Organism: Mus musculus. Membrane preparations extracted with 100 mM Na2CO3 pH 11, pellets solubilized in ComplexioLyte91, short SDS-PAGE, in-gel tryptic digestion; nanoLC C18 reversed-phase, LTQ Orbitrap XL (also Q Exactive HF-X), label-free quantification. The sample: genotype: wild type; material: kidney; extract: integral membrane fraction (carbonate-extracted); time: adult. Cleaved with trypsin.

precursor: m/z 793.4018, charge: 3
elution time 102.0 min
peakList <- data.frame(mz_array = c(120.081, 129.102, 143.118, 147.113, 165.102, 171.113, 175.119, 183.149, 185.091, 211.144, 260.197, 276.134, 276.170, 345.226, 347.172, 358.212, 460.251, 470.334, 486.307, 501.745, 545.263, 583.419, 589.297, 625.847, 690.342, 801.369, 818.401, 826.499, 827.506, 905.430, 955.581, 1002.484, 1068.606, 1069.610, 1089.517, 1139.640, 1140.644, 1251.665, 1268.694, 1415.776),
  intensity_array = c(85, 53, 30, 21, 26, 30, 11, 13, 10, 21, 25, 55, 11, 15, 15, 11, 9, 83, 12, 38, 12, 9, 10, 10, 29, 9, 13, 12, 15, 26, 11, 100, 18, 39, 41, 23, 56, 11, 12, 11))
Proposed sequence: FKPLFPDETTLSPSQTEDVAR
Confidence: 99%
Theoretical neutral mass: 2377.1802 Da
Precursor error: +1.4 ppm
Matched intensity: 52%
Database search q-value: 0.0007
Peptide ends: one end was not made by the enzyme
Residues the ladder does not order: F1-K2, P3-L4, F5-L11, V19-A20
Assigned peaks: 120.081 [immonium F] | 143.118 [int. VA-CO] | 171.113 [int. VA] | 175.119 [y1] | 183.149 [int. PL-CO] | 185.091 [int. SP] | 211.144 [int. PL] | 276.170 [b2] | 345.226 [y3] | 358.212 [int. PLF] | 460.251 [y4] | 486.307 [b4] | 501.745 [y9++] | 545.263 [y10++] | 589.297 [y5] | 690.342 [y6] | 801.369 [y7-NH3] | 818.401 [y7] | 905.430 [y8] | 1002.484 [y9] | 1089.517 [y10]